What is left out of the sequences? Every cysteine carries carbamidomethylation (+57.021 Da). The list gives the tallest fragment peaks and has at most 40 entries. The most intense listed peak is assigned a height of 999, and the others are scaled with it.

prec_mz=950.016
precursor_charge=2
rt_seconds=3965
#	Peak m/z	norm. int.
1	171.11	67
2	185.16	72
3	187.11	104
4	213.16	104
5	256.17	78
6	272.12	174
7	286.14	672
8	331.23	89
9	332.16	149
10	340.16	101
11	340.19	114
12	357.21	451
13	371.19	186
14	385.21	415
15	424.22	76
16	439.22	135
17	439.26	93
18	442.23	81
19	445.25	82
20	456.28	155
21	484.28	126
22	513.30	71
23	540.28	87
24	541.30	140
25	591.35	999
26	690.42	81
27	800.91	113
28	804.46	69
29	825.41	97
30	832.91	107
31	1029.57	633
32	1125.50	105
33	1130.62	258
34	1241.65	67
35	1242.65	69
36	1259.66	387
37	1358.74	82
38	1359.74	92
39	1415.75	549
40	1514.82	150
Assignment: LGDVVGVETPQNVPYAIK (confidence 0.99)
Mods: none; Chemical formula: C86H139N21O27; Theoretical neutral mass: 1898.0149 Da; Share of listed intensity explained: 83%; Bond coverage: 12 of 17; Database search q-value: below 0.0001; Protein's organism: Entamoeba histolytica; Measured neutral mass: 1898.017 Da
Fragment matches:
331.23,y3
591.35,y5
690.42,y6
804.46,y7
1029.57,y9
1130.62,y10
1259.66,y11
1358.74,y12
1415.75,y13
1514.82,y14
171.11,b2
286.14,b3
385.21,b4
484.28,b5
541.30,b6
1241.65,y11-H2O
357.21,a4
456.28,a5
513.30,a6
256.17,internal-VVG
272.12,internal-GDV
332.16,internal-PYA
340.16,internal-PQN
371.19,internal-GDVV
445.25,internal-PYAI
1242.65,y11-H2O iso1
1359.74,y12 iso1

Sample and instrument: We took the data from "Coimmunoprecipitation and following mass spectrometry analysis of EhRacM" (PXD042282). Sample source (organism): Entamoeba histolytica HM-1:IMSS. The sample: strain: HM-1:IMSS; material: trophozoites; genotype: empty vector (pEhEx-HA mock); treatment: DSP crosslinking; medium: BIS medium; extract: anti-HA co-immunoprecipitation eluate. Peptides were generated by digestion with trypsin. The peptides were measured on Orbitrap Fusion Lumos.